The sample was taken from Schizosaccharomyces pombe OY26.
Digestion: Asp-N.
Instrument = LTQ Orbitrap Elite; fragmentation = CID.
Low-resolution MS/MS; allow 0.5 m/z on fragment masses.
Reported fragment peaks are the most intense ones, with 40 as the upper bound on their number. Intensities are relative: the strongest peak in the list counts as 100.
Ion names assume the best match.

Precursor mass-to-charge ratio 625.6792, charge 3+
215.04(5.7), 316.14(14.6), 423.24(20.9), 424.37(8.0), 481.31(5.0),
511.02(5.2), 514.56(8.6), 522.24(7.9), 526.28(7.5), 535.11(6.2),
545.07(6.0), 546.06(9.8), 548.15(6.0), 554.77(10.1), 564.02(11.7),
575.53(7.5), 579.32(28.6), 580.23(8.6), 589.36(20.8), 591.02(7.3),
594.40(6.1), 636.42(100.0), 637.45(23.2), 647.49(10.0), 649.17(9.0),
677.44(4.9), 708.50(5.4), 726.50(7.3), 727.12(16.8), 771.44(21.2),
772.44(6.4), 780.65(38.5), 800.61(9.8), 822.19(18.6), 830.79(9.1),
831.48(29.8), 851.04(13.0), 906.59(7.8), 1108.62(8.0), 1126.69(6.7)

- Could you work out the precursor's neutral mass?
  1874.016 Da, found by subtracting 1.00728 from the m/z and multiplying the difference by 3.

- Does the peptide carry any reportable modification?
  No modification to report.

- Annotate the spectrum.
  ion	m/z
y3	423.24
y4	522.24
y5	579.32
y6	636.42
y11^2	575.53
y15^2	780.65
y16^2	830.79
b2	215.04
b3	316.14
b5	526.28
b7	726.50
b11	1126.69
b11^2	564.02
b13^2	649.17
b14^2	677.44
b15^2	727.12
b16^2	800.61
b17^2	851.04
y9-H2O^2	481.31
y15-H2O^2	771.44
y16-H2O^2	822.19
b7-H2O	708.50
b11-H2O	1108.62
b11-H2O^2	554.77
y3+i	424.37
y5+i	580.23
y6+i	637.45

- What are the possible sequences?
  #1 DVTPLSLGIETLGGVFTR: very strong, 99%

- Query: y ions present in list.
  y3, y4, y5, y6, y11, y15 and y16.

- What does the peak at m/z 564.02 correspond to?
  Identity of m/z 564.02: b11^2 - the first 11 residues (DVTPLSLGIET), charge 2+.

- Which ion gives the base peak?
  That peak, m/z 636.42, is y6: the last 6 residues (GGVFTR), charge 1+.